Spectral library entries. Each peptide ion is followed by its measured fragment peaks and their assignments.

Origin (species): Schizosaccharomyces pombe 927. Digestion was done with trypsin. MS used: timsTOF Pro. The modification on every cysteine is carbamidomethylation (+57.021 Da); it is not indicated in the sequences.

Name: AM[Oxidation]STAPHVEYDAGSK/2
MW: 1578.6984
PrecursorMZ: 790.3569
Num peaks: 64
270.144 12 int(TAP)
290.136 17
291.165 17 y3+
328.096 13
333.156 11
362.202 66 y4+
364.208 18
382.764 11
389.149 16 b4-H2O+
407.158 20 b4+
414.173 15
436.207 17
439.273 14
451.245 12
465.772 11
476.176 12
476.238 12
478.197 18 b5+
496.222 18
503.235 12 y9++
503.739 14 y9++ isotope
551.767 58 y10++
557.246 14 b6-H2O+
577.752 14
587.282 27 y11++
597.241 11
631.280 12
638.312 11
640.295 15 y6+
644.263 13
645.256 12
648.309 12 b7-CH4SO+
653.800 11
658.810 11
674.289 12
704.835 19
712.283 11
744.846 19
746.328 14 y14-NH3++
749.851 11
755.347 24
755.843 29
757.851 11
760.336 13
769.338 106 y7+
772.831 13
772.861 12
792.235 15
795.385 11
799.378 12
812.361 22
868.401 37 y8+
940.427 21 b9+
1001.445 13
1005.463 15 y9+
1102.519 203 y10+
1102.575 27
1156.518 18 y11-NH3+
1173.556 18 y11+
1450.640 11
1515.705 287
1561.690 34
1563.692 35
1579.707 999 prec+
Match probability: 0.99

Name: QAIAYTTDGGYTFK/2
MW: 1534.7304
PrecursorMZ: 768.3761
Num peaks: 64
106.856 192
242.078 110
246.117 114
250.126 119
268.168 115
296.163 154 b3-NH3+
297.175 111
310.758 110
313.185 396 b3+
339.198 159
358.154 130
366.214 146 b4-H2O+
366.224 143
367.112 116
367.198 234 b4-NH3+
385.238 263
395.229 183 y3+
406.206 118
412.254 111
418.178 115
479.228 119
482.155 115
497.283 129
526.260 155
527.760 129
532.135 131
540.451 111
557.788 120
558.281 257
560.317 113
593.358 217
595.238 281
598.313 120
599.777 115
605.345 111
615.316 268 y5+
621.185 120
631.295 129
632.323 195
648.339 145 b6+
666.372 217
672.336 785 y6+
677.246 116
696.284 128
722.363 112
741.852 223
742.419 114
747.315 176
750.858 112
760.422 186
760.885 252
786.449 111
787.358 367 y7+
789.408 134
793.336 134
846.397 159 b8-H2O+
888.408 582 y8+
945.435 162
972.451 140
989.457 999 y9+
1152.524 839 y10+
1223.559 204 y11+
1224.564 384 b12-H2O+
1517.715 563
Match probability: 0.99